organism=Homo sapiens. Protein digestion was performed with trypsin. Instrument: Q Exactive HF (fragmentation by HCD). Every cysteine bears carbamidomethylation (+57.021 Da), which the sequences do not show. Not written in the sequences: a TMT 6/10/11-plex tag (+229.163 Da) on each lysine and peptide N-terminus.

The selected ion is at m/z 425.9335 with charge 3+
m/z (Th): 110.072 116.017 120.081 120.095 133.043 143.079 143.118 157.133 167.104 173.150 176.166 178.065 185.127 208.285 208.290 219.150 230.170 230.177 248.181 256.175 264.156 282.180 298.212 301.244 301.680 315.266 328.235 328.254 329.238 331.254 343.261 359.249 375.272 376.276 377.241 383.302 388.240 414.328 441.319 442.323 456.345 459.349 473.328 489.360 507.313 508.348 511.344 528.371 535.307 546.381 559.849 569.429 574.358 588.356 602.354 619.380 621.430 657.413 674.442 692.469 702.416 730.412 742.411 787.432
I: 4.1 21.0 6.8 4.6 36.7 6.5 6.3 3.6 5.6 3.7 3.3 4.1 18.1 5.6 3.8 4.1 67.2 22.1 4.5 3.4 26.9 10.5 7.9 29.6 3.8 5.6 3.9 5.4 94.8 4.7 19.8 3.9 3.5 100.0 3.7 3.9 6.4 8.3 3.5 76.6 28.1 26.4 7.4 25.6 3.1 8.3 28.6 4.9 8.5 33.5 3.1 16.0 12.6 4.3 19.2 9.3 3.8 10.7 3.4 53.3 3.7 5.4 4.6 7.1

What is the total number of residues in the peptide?
7 residues in total.

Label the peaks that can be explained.
m/z 376.276: y1
m/z 489.360: y2
m/z 546.381: y3
m/z 674.442: y4
m/z 329.238: b1
m/z 442.323: b2
m/z 602.354: b3
m/z 730.412: b4
m/z 787.432: b5
m/z 359.249: y1-NH3
m/z 528.371: y3-H2O
m/z 657.413: y4-NH3
m/z 301.244: a1
m/z 414.328: a2
m/z 574.358: a3
m/z 702.416: a4
m/z 133.043: immonium C(cam)
m/z 230.170: intact tag

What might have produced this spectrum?
VLCQGLK (prob. 99%)

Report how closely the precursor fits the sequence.
The calculated value is m/z 425.9335, and the resulting error is 0.0 ppm.

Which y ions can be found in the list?
y1, y2, y3 and y4.